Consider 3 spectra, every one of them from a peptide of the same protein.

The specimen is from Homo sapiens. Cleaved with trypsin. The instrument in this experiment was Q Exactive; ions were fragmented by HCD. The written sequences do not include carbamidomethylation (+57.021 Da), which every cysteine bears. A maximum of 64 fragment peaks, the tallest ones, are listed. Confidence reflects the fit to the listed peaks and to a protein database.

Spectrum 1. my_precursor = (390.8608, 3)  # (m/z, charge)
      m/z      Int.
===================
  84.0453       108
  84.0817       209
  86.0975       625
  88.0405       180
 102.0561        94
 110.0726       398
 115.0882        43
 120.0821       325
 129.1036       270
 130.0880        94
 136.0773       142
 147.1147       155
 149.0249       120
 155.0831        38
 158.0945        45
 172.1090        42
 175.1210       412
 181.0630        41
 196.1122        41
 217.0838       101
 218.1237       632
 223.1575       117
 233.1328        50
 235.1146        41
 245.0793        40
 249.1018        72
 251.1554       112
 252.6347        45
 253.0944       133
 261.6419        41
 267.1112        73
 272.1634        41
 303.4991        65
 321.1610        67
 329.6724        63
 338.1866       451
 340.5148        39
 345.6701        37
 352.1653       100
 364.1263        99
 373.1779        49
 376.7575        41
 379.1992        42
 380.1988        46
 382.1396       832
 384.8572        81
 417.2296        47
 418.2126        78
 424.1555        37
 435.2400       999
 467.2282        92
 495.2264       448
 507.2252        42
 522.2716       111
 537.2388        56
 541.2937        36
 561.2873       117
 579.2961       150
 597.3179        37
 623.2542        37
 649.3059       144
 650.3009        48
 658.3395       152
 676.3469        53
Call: DEHIPGSPYR - almost certain, 99%
Assigned peaks:
- 435.2400: y3
- 382.1396: b3
- 218.1237: y3^2
- 86.0975: imm. L/I
- 338.1866: y2
- 495.2264: b4
- 175.1210: y1
- 110.0726: imm. H
- 88.0405: a1
- 658.3395: y6-18
- 579.2961: y5
- 649.3059: b6
- 136.0773: imm. Y
- 561.2873: y5-18
- 223.1575: HI-28 internal
- 251.1554: HI internal
- 522.2716: y4
- 84.0453: imm. E-18
- 217.0838: a2
- 364.1263: b3-18
- 102.0561: imm. E
- 467.2282: a4
- 384.8572: prec-18^3
- 418.2126: y3-17
- 267.1112: EH internal
- 249.1018: EH-18 internal
- 321.1610: y2-17
- 329.6724: y6-18^2
- 676.3469: y6
- 417.2296: y3-18
- 380.1988: EHI internal
- 158.0945: y1-17
- 252.6347: y4-18^2
- 261.6419: y4^2
- 245.0793: b2
- 155.0831: PG internal

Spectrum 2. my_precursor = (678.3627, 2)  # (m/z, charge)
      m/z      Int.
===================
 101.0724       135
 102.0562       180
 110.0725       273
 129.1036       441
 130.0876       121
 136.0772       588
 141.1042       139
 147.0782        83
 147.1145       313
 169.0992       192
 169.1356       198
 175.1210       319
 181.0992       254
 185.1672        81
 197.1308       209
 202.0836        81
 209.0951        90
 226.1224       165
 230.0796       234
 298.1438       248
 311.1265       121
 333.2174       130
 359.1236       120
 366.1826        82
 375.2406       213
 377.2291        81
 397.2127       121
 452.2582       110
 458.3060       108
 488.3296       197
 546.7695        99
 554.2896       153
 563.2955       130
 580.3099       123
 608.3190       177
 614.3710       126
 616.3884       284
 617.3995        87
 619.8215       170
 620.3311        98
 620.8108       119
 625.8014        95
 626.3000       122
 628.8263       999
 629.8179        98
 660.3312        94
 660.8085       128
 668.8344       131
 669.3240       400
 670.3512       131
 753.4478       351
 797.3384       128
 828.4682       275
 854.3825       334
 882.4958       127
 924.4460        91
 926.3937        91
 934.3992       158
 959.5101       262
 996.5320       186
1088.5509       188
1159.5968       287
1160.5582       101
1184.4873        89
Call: VPAEMGTHTVSVK - almost certain, 99%
Assigned peaks:
- 628.8263: y12^2
- 129.1036: y1-18
- 147.1145: y1
- 1159.5968: y11
- 828.4682: y8
- 110.0725: imm. H
- 959.5101: y9
- 298.1438: PAE internal
- 197.1308: b2
- 169.1356: a2
- 1088.5509: y10
- 102.0562: imm. E
- 619.8215: y12-18^2
- 333.2174: y3
- 130.0876: y1-17
- 397.2127: b4
- 546.7695: b11-18^2

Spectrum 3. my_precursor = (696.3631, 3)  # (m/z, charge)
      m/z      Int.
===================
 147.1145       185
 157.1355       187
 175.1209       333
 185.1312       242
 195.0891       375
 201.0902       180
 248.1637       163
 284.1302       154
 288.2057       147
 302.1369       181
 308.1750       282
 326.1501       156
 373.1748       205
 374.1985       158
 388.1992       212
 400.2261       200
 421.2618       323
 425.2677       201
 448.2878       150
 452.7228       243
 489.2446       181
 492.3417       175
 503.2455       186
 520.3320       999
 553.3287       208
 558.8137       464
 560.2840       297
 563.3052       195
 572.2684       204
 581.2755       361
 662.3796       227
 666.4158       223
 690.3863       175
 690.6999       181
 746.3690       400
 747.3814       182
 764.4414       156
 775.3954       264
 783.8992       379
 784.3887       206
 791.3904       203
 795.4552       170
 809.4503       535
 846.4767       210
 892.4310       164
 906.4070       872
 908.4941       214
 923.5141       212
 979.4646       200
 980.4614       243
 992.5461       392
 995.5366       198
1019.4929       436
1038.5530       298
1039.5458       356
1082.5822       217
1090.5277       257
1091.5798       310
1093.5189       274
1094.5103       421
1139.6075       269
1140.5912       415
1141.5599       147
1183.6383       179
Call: VSNHSLHETSSVFVDSLTK - almost certain, 99%
Assigned peaks:
- 809.4503: y7
- 581.2755: b11-18^2
- 775.3954: b7
- 452.7228: b8^2
- 662.3796: y6
- 1082.5822: y10
- 388.1992: b7^2
- 995.5366: y9
- 563.3052: y5
- 503.2455: b9^2
- 147.1145: y1
- 1183.6383: y11
- 248.1637: y2
- 284.1302: b3-17
- 448.2878: y4

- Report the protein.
  Filamin-A (FLNA, P21333).